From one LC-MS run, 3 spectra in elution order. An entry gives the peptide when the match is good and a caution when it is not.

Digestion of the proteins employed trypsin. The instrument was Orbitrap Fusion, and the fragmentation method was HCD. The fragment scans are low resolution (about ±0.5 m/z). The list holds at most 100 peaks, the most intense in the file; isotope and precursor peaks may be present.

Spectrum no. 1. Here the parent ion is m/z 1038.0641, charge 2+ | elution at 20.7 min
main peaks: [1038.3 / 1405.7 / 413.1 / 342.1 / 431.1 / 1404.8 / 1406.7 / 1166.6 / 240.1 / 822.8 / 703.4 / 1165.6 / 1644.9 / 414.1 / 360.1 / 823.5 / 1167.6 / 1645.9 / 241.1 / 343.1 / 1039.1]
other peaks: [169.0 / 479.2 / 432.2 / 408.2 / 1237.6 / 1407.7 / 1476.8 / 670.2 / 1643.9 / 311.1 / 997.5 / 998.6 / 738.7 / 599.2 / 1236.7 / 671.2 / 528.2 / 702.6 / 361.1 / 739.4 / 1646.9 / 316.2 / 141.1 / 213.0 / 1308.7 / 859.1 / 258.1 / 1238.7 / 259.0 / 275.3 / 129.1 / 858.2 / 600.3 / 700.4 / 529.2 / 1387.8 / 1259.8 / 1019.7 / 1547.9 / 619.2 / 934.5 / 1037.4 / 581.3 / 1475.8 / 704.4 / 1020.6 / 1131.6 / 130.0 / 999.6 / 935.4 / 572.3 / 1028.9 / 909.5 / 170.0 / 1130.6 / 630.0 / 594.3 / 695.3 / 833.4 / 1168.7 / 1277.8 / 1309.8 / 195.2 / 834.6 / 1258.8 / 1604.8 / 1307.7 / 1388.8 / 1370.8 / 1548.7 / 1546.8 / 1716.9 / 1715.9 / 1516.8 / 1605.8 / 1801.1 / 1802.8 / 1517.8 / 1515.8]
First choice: [+43.0058]-SETAPAAPAAPAPAEKTPVKK
ID confidence: 0.80
Precursor neutral mass: 2074.114 Da
Assignments: y14 at 1404.8; y17++ at 822.8; y11 at 1165.6; y17 at 1643.9; y9 at 997.5; y15++ at 738.7; y12 at 1236.7; y2-NH3 at 258.1; y2 at 275.3; y1-H2O at 129.1; y18++ at 858.2; y6 at 700.4; y14-NH3 at 1387.8; b17 at 1604.8; y14-NH3 isotope at 1388.8; b17 isotope at 1605.8

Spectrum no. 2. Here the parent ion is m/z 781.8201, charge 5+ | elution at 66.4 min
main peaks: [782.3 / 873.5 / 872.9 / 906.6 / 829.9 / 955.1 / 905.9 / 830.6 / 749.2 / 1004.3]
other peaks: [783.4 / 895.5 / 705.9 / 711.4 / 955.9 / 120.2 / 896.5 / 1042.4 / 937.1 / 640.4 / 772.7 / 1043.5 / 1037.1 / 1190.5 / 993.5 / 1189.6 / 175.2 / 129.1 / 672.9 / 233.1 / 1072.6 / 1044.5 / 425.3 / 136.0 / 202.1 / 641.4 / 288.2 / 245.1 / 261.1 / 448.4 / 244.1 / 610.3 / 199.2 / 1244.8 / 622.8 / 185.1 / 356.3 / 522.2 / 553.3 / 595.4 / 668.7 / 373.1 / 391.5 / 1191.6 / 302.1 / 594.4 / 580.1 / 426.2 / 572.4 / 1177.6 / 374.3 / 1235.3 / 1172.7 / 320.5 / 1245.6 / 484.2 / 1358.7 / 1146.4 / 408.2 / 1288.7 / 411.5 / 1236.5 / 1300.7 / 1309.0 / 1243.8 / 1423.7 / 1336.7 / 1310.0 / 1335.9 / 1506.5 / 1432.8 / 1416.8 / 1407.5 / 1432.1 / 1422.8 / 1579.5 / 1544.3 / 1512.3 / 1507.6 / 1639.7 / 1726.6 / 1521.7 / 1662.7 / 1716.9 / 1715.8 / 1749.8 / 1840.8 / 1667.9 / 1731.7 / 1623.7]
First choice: VAAIFRHDRPIRPQGSTIVEAGDEVFFIAASQHIR as its M+1 isotope
ID confidence: 0.75
Competing matches: VAAIFRHDRPIRPQ[+0.9840]GSTIVEAGDEVFFIAASQHIR 0.25
Precursor neutral mass: 3904.064 Da (M+1 peak)
Assignments under the best match: b24+++ at 872.9; b23+++ or b14++ at 829.9; b26+++ at 955.1; b25+++ at 905.9; b20+++ at 749.2; b27+++ at 1004.3; y8 at 895.5; b19+++ at 705.9; y6 at 711.4; imm(F) at 120.2; y9 at 1042.4; y5 at 640.4; b21+++ at 772.7; y9 isotope at 1043.5; y28+++ at 1037.1; y10 at 1189.6; y1 at 175.2; b18+++ at 672.9; y3 at 425.3; y2 at 288.2; y8++ at 448.4; y6++ at 356.3; y4 at 553.3; y10++ at 595.4; b22-H2O++ at 1177.6; b23-H2O++ at 1235.3; y10-NH3 at 1172.7; b5-H2O at 484.2; y3-NH3 at 408.2; y11 at 1288.7

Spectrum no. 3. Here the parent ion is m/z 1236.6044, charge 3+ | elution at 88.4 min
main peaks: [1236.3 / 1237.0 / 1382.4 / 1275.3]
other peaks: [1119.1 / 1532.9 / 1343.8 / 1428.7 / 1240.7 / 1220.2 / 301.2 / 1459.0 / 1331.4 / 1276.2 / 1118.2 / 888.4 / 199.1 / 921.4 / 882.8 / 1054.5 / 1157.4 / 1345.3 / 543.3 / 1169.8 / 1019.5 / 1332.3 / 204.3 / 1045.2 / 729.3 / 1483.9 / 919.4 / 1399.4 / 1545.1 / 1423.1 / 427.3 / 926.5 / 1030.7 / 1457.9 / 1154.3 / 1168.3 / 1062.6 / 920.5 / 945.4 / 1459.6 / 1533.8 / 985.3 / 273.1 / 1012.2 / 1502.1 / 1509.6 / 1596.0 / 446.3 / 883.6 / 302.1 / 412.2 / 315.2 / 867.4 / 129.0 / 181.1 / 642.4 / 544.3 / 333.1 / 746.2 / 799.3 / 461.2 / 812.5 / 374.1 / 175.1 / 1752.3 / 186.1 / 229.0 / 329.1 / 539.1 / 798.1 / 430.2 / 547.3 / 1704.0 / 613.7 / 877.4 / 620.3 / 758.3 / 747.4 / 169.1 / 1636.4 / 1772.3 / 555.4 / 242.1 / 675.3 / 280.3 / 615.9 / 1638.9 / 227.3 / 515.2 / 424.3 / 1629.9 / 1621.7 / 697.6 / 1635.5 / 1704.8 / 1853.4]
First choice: HYEIVFMVHPDQSEQVPGM[+15.9949]IERYTGAITGAEGK as its M+2 isotope
ID confidence: 0.50
Competing matches: HYEIVFMVHPDQSEQ[+0.9840]VPGM[+15.9949]IERYTGAITGAEGK as its M+1 isotope 0.20; HYEIVFMVHPDQSEQVP[+15.9949]GMIERYTGAITGAEGK as its M+2 isotope 0.05; HYEIVFMVHPDQ[+0.9840]SEQVPGM[+15.9949]IERYTGAITGAEGK as its M+1 isotope 0.05
Precursor neutral mass: 3706.791 Da (M+2 peak)
Assignments under the best match: y28++ at 1532.9; b2 at 301.2; y27++ at 1459.0; b15++ at 921.4; b4 at 543.3; y22++ at 1169.8; b8 at 1019.5; y2 at 204.3; a2 at 273.1; b3-H2O at 412.2; y3-H2O at 315.2; y1-H2O at 129.0; b5 at 642.4; y3 at 333.1; y8 at 746.2; y5 at 461.2; y2-H2O at 186.1; b3 at 430.2; y7 at 675.3; y30++ at 1638.9